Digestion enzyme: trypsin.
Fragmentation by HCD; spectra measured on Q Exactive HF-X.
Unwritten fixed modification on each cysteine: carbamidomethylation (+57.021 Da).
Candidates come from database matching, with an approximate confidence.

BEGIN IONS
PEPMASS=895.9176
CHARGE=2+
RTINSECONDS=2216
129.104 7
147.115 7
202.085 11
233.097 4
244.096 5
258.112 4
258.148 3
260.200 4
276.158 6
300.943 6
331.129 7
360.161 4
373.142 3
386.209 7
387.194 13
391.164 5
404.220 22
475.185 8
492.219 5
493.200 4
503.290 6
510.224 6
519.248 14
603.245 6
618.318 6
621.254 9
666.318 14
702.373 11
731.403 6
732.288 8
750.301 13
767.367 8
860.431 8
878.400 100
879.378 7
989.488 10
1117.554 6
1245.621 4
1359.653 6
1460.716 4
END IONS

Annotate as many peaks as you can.
y1-H2O = 129.104 | y1 = 147.115 | b2 = 202.085 | y2 = 260.200 | b3 = 331.129 | y4 = 503.290 | y5 = 618.318 | y6 = 731.403 | y8 = 989.488 | y9 = 1117.554 | y10 = 1245.621 | y11 = 1359.653 | y12 = 1460.716

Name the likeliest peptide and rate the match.
- SNETNQQEELN[+0.9840]DQLK | almost certain, 98%

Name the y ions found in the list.
y1, y2, y4, y5, y6, y8, y9, y10, y11 and y12.

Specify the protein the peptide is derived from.
Lysine--tRNA ligase (lysS, A0AAW9K339, Carnobacterium maltaromaticum), residues 2 to 16.